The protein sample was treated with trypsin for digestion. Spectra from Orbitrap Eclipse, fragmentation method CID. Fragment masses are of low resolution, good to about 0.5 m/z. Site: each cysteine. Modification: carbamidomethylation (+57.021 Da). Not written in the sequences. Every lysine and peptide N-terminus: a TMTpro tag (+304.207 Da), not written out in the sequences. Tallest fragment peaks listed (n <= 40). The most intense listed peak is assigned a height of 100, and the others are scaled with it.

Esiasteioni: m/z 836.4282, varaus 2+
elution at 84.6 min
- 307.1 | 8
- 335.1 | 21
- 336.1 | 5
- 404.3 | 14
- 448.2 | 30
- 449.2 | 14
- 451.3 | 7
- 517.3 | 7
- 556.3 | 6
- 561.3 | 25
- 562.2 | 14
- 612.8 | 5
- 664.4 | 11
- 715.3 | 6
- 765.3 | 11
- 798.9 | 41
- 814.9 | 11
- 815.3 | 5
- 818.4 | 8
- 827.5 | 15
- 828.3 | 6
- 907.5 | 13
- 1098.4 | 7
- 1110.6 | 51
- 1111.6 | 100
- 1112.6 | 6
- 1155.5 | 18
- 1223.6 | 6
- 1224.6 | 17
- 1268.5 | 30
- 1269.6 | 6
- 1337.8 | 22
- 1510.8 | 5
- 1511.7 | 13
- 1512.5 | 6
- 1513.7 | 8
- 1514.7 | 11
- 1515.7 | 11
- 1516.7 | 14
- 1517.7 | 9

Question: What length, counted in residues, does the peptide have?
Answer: It has 12 residues.

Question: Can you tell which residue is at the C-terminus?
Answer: That is arginine (R).

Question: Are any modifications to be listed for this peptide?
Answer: Negative.

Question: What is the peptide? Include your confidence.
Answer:
- VLGGFEFGPECR, probability 99%

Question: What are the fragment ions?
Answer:
335.1 y2
404.3 b1
448.2 y7++
517.3 b2
556.3 b3-H2O
561.3 y4
765.3 y6
827.5 precursor-H2O++
907.5 b6
1098.4 y9
1111.6 b8
1112.6 b8 isotope
1155.5 y10
1268.5 y11
1269.6 y11 isotope
1337.8 b10

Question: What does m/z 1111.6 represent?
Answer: The ion b8 gives the peak at m/z 1111.6; it corresponds to the first 8 residues (VLGGFEFG), charge 1+.